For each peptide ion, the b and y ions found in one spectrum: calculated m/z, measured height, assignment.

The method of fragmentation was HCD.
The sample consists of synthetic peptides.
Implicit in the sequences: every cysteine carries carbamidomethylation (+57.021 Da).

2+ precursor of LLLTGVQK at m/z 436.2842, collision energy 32
147.113	40	y1
227.175	420	b2
275.171	230	y2
340.259	10	b3
374.240	50	y3
431.261	220	y4
532.309	440	y5
645.393	999	y6
758.477	230	y7

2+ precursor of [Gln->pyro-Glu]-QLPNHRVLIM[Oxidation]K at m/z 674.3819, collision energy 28
147.113	250	y1
294.148	779	y2
322.176	20	b3
365.193	30	b6++
407.232	290	y3
414.727	160	b7++
456.776	100	y7++
471.269	519	b8++
520.316	110	y4
527.811	519	b9++
562.324	809	y9++
573.278	90	b5
601.329	999	b10++
619.385	80	y5
729.379	140	b6
775.486	120	y6
828.448	140	b7
912.545	50	y7
941.532	430	b8
1054.616	659	b9
1123.641	30	y9

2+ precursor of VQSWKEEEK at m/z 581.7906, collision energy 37
147.113	300	y1
228.134	529	b2
276.155	250	y2
315.166	150	b3
405.198	130	y3
424.711	30	y6++
468.227	100	y7++
501.246	20	b4
532.256	150	y8++
534.241	460	y4
662.336	450	y5
758.383	40	b6
848.415	260	y6
887.426	50	b7
935.447	999	y7
1016.468	20	b8
1063.505	60	y8

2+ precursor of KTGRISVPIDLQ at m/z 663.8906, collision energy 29
147.076	939	y1
230.150	20	b2
260.160	470	y2
371.732	40	b7++
375.187	90	y3
420.259	100	b8++
443.272	30	b4
476.801	100	b9++
488.271	20	y4
534.314	999	b10++
556.357	30	b5
585.324	609	y5
590.856	659	b11++
643.389	40	b6
684.393	20	y6
742.457	709	b7
839.510	20	b8
952.594	200	b9
1067.621	470	b10
1097.631	30	y10
1180.705	220	b11
1198.679	60	y11

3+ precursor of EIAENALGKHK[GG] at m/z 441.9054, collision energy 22
243.134	30	b2
292.169	20	y4++
348.711	30	y5++
384.230	70	y6++
441.251	370	y7++
505.773	340	y8++
532.280	40	b10++
541.291	999	y9++
583.331	50	y4
597.833	20	y10++
696.415	20	y5

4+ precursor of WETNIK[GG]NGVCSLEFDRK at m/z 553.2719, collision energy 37
147.113	220	y1
152.111	50	y2++
303.214	440	y2
316.129	230	b2
404.222	50	y6++
417.177	80	b3
418.241	180	y3
442.215	30	y11+++
447.738	70	y7++
527.753	240	y8++
531.220	120	b4
565.309	799	y4
577.287	90	y9++
605.798	130	y10++
644.304	200	b5
662.819	160	y11++
694.352	999	y5
783.888	50	y12++
807.436	370	y6
894.468	569	y7
1054.499	500	y8
1153.567	40	y9
1210.589	70	y10
1324.631	40	y11

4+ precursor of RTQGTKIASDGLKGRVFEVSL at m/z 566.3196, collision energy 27
132.102	479	y1
219.134	468	y2
393.235	52	b7++
472.270	31	b9++
529.783	229	b10++
544.284	73	b5
558.294	146	b11++
602.856	135	y11++
606.011	52	b17+++
614.836	42	b12++
649.025	603	b18+++
672.379	42	b6
678.883	73	b13++
682.048	999	b19+++
711.059	697	b20+++
739.404	104	y14++
795.946	62	y15++
906.504	42	y8
973.034	83	b18++